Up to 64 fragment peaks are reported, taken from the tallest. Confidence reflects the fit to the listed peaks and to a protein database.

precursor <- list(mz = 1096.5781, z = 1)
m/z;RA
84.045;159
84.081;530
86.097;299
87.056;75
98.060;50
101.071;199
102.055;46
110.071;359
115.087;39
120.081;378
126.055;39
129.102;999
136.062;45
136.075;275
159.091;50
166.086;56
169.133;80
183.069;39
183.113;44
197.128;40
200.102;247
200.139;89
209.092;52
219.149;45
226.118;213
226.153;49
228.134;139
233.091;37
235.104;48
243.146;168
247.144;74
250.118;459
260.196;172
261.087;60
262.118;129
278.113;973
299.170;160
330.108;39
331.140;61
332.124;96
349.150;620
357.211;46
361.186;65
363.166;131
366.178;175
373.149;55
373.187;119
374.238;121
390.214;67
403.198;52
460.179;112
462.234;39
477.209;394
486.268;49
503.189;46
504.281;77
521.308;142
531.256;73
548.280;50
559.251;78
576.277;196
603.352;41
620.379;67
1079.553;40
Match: NYAQVFNKL 99%
Elemental formula: C51H77N13O14; Monoisotopic mass: 1095.5713 Da; Mass error: -0.4 ppm
Annotated peaks: Q-NH3 immonium 84.045; K-NH3 immonium 84.081; L/I immonium 86.097; a1 87.056; Q immonium 101.071; F immonium 120.081; Y immonium 136.075; int. AQ 200.102; int. QV-CO 200.139; int. VF-CO 219.149; int. QV 228.134; int. NK 243.146; int. VF 247.144; a2 250.118; y2 260.196; int. FN 262.118; b2 278.113; int. AQV 299.170; b3 349.150; int. VFN 361.186; int. YAQ 363.166; y3 374.238; int. FNK 390.214; b4-NH3 460.179; int. YAQV 462.234; b4 477.209; y4-NH3 504.281; y4 521.308; a5 548.280; b5-NH3 559.251; b5 576.277; y5-NH3 603.352; y5 620.379; precursor-NH3 1079.553

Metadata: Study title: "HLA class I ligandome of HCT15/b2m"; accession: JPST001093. The sample was sourced from Homo sapiens. Note that the peptides were measured with no protease digestion. Acquired on Q Exactive.